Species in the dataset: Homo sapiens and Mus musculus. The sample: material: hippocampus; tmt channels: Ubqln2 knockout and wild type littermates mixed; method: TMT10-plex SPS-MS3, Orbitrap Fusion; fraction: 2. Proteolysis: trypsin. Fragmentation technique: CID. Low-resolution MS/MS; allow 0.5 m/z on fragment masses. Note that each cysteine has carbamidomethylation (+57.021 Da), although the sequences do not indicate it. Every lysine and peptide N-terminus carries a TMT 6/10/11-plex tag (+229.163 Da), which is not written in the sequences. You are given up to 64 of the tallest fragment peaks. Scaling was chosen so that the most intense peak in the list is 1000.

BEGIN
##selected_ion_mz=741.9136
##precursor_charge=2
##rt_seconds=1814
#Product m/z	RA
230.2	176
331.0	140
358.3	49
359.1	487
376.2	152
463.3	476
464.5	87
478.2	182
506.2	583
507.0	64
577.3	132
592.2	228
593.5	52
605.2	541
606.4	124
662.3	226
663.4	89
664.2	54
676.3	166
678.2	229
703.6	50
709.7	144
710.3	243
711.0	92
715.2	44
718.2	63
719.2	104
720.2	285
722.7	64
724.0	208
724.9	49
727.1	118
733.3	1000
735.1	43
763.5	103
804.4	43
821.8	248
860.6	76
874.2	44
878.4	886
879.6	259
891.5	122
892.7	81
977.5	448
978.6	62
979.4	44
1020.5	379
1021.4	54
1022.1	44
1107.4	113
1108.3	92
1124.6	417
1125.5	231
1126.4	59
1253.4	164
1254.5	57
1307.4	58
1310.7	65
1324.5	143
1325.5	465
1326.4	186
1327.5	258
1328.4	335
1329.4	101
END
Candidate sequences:
1. EFVGTQESK (secure, 99%)
Molecular formula: C60[13C]8H109N13[15N]2O21
Calculated monoisotopic mass: 1481.8132 Da
Cleavages seen: 8 of 8
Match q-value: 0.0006
Measured neutral mass: 1481.813 Da
Residues the ladder does not order: none
Marked peaks: 733.3 precursor-H2O(2+), 878.4 y6, 506.2 b2, 605.2 b3, 359.1 b1, 463.3 y2, 977.5 y7, 1124.6 y8, 1020.5 b7, 720.2 y4, 879.6 y6 iso1, 1125.5 y8 iso1, 592.2 y3, 662.3 b4, 478.2 a2, 376.2 y1, 331.0 a1, 577.3 a3, 606.4 b3 iso1, 891.5 b6, 1107.4 b8, 763.5 b5, 1108.3 b8 iso1, 663.4 b4 iso1, 892.7 b6 iso1, 507.0 b2 iso1, 978.6 y7 iso1, 1021.4 b7 iso1, 358.3 y1-H2O, 804.4 y5-NH3